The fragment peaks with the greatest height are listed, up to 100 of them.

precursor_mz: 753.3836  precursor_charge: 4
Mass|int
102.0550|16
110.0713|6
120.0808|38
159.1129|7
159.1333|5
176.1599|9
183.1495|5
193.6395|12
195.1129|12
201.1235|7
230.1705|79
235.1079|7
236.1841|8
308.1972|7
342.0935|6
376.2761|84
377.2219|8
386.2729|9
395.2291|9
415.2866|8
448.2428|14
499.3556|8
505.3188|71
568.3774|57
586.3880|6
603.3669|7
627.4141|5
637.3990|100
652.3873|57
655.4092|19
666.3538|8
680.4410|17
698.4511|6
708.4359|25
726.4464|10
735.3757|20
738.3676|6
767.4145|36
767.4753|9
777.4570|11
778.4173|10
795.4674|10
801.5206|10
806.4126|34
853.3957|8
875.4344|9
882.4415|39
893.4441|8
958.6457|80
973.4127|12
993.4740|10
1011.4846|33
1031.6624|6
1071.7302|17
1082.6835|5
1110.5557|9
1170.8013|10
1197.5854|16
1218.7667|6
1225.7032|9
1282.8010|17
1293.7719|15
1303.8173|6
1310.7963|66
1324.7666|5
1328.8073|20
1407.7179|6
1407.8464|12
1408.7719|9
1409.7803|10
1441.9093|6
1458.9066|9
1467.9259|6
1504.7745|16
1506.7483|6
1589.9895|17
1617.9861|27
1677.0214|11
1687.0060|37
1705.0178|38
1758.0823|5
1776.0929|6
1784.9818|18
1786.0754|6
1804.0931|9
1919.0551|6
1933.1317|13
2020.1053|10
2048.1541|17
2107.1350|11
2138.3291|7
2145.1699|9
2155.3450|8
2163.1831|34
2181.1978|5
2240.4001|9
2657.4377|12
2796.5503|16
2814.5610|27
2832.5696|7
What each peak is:
ion	m/z
y1	376.28
y2	505.32
y3	652.39
y4	767.41
y5	882.44
y6	1011.48
y7	1110.56
y8	1197.59
y10	1407.72
y11	1504.77
y13	1919.06
y14	2020.11
b1	386.27
b1²⁺	193.64
b2	499.36
b3	586.39
b9	1506.75
y6-H2O	993.47
b3-H2O	568.38
b4-H3PO4	655.41
b4-H2O	735.38
b5-H3PO4	726.45
b5-H2O	806.41
b6-H3PO4	893.44
b6-H2O	973.41
b9-H3PO4	1408.77
PPL internal	308.20
PPLS internal	395.23
imm(E)	102.06
imm(F)	120.08
whole tag	230.17
b9-H3PO4+i	1409.78
Rank 1: (tmt)-RLSS(ph)AS(ph)TGK(tmt)PPLSVEDDFEK(tmt) (prob. 50%) / (tmt)-RLS(ph)SAS(ph)TGK(tmt)PPLSVEDDFEK(tmt) (prob. 40%)
The site of the modification is ambiguous.

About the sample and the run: The sample originates from Homo sapiens. Experimental condition: strain: SPC2 induced pluripotent stem cell line; material: iPSC-derived alveolar epithelial type 2 cells; time: day 113 of differentiation; medium: CK+DCI medium, 3D Matrigel alveolospheres. Digestion protease: trypsin. Note that the instrument was Q Exactive HF-X. The peak lists were processed by MaxQuant, which moves fragments of known charge to their 1+ m/z.